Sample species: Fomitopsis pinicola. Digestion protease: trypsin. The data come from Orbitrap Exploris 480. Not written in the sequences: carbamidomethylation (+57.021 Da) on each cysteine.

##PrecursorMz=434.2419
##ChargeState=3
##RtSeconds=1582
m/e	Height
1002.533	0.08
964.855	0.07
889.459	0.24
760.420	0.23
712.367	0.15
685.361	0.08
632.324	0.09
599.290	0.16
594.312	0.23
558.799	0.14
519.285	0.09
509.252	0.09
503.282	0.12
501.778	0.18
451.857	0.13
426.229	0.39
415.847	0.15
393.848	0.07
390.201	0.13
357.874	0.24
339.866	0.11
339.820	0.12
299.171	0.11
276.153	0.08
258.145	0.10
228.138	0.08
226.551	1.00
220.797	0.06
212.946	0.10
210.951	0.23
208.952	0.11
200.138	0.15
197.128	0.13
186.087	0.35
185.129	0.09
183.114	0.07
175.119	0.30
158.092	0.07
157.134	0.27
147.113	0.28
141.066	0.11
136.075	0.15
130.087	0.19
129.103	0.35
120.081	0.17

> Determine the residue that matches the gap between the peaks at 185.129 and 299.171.
Delta = 114.042; match: asparagine (N) (residue mass 114.043).

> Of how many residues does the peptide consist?
Residues: 11.

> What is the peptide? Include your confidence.
IANLEKEINEK - 99%

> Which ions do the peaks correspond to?
* 129.103 = y1-H2O
* 130.087 = y1-NH3
* 147.113 = y1
* 157.134 = a2
* 185.129 = b2
* 258.145 = y2-H2O
* 276.153 = y2
* 299.171 = b3
* 390.201 = y3
* 501.778 = y8^2
* 503.282 = y4
* 558.799 = y9^2
* 594.312 = y10^2
* 632.324 = y5
* 760.420 = y6
* 889.459 = y7
* 1002.533 = y8

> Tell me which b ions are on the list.
b2 and b3.

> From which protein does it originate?
Structural maintenance of chromosomes protein (DAEQUDRAFT_475331, A0A165MXI0, Daedalea quercina), residues 481 to 491; it is shared, with other genes numbering 1.

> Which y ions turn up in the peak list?
y1, y2, y3, y4, y5, y6, y7, y8, y9 and y10.

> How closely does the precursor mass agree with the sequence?
Calculation gives m/z 434.2418, hence an error of +0.3 ppm.